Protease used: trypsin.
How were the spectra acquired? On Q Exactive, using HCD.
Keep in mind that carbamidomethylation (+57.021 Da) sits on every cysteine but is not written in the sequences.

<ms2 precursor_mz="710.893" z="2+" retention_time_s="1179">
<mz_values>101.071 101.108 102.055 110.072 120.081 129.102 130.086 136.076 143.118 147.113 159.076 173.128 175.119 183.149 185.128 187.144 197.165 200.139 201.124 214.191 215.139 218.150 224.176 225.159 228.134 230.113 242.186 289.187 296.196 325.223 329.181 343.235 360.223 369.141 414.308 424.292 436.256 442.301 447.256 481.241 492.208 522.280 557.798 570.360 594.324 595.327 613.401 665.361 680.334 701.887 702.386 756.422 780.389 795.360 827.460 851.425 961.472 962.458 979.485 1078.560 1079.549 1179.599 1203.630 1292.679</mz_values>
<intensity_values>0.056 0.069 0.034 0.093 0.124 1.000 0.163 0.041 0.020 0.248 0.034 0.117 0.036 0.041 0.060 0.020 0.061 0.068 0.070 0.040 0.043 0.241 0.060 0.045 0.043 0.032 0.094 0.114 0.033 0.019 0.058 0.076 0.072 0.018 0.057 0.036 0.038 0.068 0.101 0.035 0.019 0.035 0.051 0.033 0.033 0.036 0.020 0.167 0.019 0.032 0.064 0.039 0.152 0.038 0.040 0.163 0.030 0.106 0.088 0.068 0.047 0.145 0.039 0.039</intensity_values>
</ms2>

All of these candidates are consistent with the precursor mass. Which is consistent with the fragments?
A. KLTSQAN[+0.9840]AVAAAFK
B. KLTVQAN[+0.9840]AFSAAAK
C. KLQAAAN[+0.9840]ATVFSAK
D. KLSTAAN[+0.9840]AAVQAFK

B, KLTVQAN[+0.9840]AFSAAAK.

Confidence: 99%
Fragment matches:
129.10: y1-H2O
147.11: y1
218.15: y2
665.36: y7
130.09: y1-NH3
851.43: y9
780.39: y8
1179.60: y12
120.08: imm. F
289.19: y3
962.46: y10-NH3
447.26: y5
242.19: b2
979.49: y10
343.24: b3
360.22: y4
201.12: y2-NH3
101.11: a1
442.30: b4
200.14: y2-H2O
1078.56: y11
702.39: parent-NH3++
224.18: b2-H2O
329.18: int TVQ
414.31: a4
101.07: imm. Q
557.80: b11-H2O++
225.16: b2-NH3
228.13: int VQ
215.14: int LT
214.19: a2
827.46: b8
1203.63: b12
756.42: b7
1292.68: y13
424.29: b4-H2O
481.24: y10-H2O++
522.28: b10-H2O++
159.08: int SA
570.36: b5
594.32: y6
701.89: parent-H2O++
230.11: int SAA
961.47: y10-H2O
187.14: int LT-CO
325.22: b3-H2O